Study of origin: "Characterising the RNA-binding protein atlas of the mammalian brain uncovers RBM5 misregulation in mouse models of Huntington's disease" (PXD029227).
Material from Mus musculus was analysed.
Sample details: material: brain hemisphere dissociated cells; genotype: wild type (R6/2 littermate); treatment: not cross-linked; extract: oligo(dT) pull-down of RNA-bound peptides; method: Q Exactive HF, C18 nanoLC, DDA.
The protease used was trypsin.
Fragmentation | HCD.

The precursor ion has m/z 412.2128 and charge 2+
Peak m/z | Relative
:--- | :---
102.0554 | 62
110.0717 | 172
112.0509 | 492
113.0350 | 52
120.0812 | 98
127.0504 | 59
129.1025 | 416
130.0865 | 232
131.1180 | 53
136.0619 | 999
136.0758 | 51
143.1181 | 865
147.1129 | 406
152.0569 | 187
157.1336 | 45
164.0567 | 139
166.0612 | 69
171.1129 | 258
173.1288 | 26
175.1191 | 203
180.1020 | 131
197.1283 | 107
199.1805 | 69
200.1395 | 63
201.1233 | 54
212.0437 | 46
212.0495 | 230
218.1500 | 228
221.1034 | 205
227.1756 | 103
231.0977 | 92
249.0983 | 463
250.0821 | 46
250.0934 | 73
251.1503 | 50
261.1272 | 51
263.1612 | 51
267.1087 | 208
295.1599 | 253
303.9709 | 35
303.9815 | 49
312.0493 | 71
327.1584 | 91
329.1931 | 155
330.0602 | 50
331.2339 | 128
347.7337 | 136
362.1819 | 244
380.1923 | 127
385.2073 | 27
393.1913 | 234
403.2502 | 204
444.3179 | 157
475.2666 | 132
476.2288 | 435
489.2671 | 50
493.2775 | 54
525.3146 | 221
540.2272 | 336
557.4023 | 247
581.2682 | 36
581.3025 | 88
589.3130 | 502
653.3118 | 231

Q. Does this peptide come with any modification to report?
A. Yes, report oxidation on M4 and oxidation on M6.

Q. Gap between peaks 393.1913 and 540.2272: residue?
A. The spacing of 147.0359 matches methionine (M) with oxidation, whose residue mass is 147.0354.

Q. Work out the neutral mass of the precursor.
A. By the relation M = (m/z − 1.00728) × 2, M is 822.411 Da.

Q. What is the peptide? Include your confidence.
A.
1. GLLM[+15.9949]AM[+15.9949]R, probability 99%

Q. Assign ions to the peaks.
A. 143.1181: a2; 171.1129: b2; 175.1191: y1; 295.1599: y5-64^2; 327.1584: y5^2; 329.1931: y3-64; 393.1913: y3; 476.2288: y4-64; 540.2272: y4; 589.3130: y5-64; 653.3118: y5